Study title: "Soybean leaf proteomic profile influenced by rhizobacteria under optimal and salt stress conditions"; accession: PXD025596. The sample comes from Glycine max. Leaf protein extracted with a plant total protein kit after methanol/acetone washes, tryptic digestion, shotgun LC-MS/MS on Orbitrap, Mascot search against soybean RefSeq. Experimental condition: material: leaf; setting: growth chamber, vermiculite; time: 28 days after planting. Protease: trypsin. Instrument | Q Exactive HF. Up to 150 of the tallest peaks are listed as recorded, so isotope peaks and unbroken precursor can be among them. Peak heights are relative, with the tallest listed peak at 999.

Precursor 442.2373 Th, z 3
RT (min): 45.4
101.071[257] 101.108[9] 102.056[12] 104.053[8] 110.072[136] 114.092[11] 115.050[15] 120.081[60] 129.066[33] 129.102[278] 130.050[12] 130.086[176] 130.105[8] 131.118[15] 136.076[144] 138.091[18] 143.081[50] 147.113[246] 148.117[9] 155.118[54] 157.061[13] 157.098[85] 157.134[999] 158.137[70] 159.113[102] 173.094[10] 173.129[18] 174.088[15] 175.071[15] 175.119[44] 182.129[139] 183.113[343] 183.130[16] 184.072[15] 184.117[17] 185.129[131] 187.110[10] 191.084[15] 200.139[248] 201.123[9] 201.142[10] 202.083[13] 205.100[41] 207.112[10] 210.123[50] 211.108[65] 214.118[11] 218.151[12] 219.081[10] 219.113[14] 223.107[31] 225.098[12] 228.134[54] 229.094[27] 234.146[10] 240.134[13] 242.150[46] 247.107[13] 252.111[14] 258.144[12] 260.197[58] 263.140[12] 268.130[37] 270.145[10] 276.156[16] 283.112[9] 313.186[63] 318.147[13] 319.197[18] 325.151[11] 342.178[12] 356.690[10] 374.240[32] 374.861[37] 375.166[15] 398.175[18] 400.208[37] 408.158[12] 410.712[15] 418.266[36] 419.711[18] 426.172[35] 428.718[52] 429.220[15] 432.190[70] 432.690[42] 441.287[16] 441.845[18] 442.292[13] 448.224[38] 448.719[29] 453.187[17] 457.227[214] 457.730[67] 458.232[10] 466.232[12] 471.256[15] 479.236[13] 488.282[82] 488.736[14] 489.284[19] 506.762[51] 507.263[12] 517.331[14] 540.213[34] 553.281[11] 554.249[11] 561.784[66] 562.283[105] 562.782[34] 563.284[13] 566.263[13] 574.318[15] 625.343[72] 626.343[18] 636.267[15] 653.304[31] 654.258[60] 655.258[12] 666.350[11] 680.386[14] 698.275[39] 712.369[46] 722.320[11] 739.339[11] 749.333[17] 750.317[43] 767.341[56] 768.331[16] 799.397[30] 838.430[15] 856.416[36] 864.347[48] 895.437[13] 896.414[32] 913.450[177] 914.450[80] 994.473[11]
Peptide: AIQVGGSSHNNLK (99%)
Modifications: none
Elemental formula: C55H93N19O19
Precursor mass error: +0.4 ppm
Backbone bonds with an ion: 11 of 12
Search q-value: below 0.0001
Order not shown by the fragments: A1-I2
Peak assignments: 147.113 (y1+); 260.197 (y2+); 374.240 (y3+); 488.282 (y4+); 625.343 (y5+); 712.369 (y6+); 356.690 (y6++); 799.397 (y7+); 400.208 (y7++); 428.718 (y8++); 913.450 (y9+); 457.227 (y9++); 506.762 (y10++); 185.129 (b2+); 313.186 (b3+); 129.102 (y1-H2O+); 130.086 (y1-NH3+); 471.256 (y4-NH3+); 419.711 (y8-H2O++); 895.437 (y9-H2O+); 896.414 (y9-NH3+); 448.224 (y9-H2O++); 448.719 (y9-NH3++); 561.784 (y11-H2O++); 562.283 (y11-NH3++); 157.134 (a2+); 115.050 (internal-GG); 157.061 (internal-SS-H2O); 157.098 (internal-VG); 175.071 (internal-SS); 184.072 (internal-GGS-H2O); 200.139 (internal-QV-CO); 202.083 (internal-GGS); 214.118 (internal-VGG); 225.098 (internal-SH); 228.134 (internal-QV); 229.094 (internal-NN); 242.150 (internal-IQ); 252.111 (internal-HN); 342.178 (internal-NNL); 426.172 (internal-SSHN); 453.187 (internal-SHNN); 479.236 (internal-HNNL); 101.071 (immonium Q); 101.108 (immonium K); 110.072 (immonium H); 130.105 (y1-H2O+ iso1); 148.117 (y1+ iso1); 158.137 (a2+ iso1); 201.142 (internal-QV-CO iso1); 429.220 (y8++ iso1); 457.730 (y9++ iso1); 458.232 (y9++ iso2); 489.284 (y4+ iso1); 507.263 (y10++ iso1); 562.782 (y11-NH3++ iso1); 563.284 (y11-NH3++ iso2); 626.343 (y5+ iso1); 914.450 (y9+ iso1)